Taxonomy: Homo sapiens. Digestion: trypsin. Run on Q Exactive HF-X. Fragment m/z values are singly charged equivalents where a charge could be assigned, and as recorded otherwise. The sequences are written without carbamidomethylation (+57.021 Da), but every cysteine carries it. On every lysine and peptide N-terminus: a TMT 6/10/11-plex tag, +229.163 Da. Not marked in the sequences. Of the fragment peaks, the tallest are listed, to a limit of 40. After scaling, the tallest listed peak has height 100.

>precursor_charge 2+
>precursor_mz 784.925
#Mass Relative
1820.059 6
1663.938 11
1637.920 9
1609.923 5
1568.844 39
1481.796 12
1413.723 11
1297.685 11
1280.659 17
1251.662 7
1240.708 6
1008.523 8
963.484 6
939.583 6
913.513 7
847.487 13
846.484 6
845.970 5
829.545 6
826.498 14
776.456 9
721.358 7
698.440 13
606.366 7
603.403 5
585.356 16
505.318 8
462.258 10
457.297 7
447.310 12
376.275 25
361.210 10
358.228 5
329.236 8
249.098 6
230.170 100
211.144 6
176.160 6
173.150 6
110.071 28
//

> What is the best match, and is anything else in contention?
MTVCLETEK [0.99]

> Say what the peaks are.
230.170 is whole tag; 361.210 is b1; 376.275 is y1; 462.258 is b2; 505.318 is y2; 606.366 is y3; 721.358 is b4; 963.484 is b6; 1008.523 is y6; 1568.844 is p

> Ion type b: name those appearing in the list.
b1, b2, b4 and b6.

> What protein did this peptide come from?
Biliverdin reductase A (BLVRA, P53004), residues 201 to 209.